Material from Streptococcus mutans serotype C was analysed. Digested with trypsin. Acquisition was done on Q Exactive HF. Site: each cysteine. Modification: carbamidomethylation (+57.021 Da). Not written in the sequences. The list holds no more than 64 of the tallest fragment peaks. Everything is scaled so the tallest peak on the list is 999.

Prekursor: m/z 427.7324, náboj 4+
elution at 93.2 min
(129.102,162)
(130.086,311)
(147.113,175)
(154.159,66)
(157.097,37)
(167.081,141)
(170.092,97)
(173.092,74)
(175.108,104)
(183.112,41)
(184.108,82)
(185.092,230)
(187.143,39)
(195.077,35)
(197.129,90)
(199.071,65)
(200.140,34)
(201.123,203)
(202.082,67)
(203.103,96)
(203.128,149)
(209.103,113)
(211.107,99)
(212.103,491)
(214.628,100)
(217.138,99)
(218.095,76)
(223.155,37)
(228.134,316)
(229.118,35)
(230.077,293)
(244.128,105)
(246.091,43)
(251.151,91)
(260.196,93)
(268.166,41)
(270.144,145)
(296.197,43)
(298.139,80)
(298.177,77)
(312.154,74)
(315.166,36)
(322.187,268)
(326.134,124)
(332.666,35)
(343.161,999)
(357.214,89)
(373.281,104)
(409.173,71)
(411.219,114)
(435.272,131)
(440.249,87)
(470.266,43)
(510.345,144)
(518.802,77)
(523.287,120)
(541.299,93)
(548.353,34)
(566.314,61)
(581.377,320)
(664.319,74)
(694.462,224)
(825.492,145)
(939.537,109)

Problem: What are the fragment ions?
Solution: {"y1 +K": 147.113, "y2 +L": 260.196, "y3 +L": 373.281, "y3^2": 187.143, "y4 +H": 510.345, "y5 +A": 581.377, "y6 +L": 694.462, "y8 +NM": 939.537, "y9^2 +P": 518.802, "b2 +IN": 228.134, "b3 +D": 343.161, "y1-H2O": 129.102, "y1-NH3": 130.086, "b2-NH3": 211.107, "b3-NH3": 326.134, "a2": 200.140, "a3": 315.166, "internal PN-CO": 184.108, "internal DL-CO": 201.123, "internal ND-CO": 202.082, "internal AH": 209.103, "internal PN": 212.103, "internal NM-CO": 218.095, "internal HL-CO": 223.155, "internal DL": 229.118, "internal ND": 230.077, "internal NM": 246.091, "internal HL": 251.151, "internal LAH": 322.187, "internal LAHL": 435.272, "internal PNMLAH": 664.319}

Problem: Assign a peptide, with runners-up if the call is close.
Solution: INDLTDPNMLAHLLK
Confidence in the match: confident

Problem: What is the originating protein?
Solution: Glyceraldehyde-3-phosphate dehydrogenase (gapC, Q8DVV3), residues 32 to 46.

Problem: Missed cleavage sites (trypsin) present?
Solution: None.